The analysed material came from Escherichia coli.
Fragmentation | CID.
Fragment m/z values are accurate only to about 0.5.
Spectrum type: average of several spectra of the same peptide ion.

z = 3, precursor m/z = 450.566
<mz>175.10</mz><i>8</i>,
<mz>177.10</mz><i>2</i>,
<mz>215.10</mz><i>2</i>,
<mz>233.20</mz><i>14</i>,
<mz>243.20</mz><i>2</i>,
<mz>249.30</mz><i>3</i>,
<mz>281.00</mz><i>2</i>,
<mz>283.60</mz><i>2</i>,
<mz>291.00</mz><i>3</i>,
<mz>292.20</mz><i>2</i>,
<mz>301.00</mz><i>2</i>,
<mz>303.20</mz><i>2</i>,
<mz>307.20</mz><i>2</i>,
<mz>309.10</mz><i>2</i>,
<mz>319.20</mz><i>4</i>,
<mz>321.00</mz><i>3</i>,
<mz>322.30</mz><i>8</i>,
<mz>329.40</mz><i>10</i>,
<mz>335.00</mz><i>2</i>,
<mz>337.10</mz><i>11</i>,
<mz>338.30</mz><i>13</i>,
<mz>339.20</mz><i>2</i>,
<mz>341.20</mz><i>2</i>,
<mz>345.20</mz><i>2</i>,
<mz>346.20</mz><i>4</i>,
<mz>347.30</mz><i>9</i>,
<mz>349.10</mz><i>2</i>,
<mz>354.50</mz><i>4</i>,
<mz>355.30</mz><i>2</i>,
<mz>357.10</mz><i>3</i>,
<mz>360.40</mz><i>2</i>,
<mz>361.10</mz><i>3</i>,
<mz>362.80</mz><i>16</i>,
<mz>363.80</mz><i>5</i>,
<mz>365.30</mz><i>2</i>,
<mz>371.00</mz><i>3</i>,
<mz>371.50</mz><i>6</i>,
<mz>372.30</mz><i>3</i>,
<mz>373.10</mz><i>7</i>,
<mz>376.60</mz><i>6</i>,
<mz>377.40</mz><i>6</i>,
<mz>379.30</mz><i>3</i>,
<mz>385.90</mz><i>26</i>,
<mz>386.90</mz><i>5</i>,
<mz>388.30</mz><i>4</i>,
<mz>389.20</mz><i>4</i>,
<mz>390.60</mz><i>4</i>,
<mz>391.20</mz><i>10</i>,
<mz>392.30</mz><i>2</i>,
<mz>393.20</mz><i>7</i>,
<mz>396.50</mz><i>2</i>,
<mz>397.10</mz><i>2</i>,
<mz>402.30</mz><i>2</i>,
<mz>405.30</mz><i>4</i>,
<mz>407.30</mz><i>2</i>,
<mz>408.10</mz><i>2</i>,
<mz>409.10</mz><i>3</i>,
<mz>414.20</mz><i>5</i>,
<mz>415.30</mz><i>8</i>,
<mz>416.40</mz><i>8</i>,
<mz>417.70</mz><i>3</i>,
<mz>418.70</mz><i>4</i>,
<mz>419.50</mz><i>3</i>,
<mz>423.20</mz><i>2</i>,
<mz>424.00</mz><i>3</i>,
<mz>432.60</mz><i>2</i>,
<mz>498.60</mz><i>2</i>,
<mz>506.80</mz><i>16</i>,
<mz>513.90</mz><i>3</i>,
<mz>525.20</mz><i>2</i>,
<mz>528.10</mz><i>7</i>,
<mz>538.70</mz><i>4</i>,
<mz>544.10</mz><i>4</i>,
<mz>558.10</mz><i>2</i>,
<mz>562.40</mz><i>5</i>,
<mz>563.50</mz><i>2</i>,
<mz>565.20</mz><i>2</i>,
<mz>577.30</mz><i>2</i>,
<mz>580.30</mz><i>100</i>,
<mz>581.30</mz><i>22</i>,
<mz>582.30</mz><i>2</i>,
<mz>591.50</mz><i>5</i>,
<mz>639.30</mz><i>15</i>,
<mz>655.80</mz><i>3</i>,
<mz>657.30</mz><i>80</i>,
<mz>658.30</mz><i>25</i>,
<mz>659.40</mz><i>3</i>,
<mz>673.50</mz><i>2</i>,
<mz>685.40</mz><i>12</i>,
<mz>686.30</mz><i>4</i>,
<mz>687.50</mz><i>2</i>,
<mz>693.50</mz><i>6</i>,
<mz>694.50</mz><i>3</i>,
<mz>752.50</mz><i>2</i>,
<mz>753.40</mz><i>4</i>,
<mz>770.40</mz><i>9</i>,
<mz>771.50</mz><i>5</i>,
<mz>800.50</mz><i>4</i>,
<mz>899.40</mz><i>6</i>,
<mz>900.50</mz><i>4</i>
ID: HYLNELELYR
P(correct): 99%
Theoretical neutral mass: 1348.6776 Da | Explained intensity: 52% | Bond coverage: 6 of 9 | Organism: Escherichia coli
Fragment assignments: 175.10 y1 | 329.40 b5 2+ | 338.30 y2 or y5-H2O 2+ | 347.30 y5 2+ | 385.90 b6 2+ | 414.20 b3 | 506.80 b8 2+ | 580.30 y4 | 581.30 y4 isotope | 639.30 b5-H2O | 657.30 b5 | 658.30 b5 isotope | 770.40 b6 | 771.50 b6 isotope | 899.40 b7 | 900.50 b7 isotope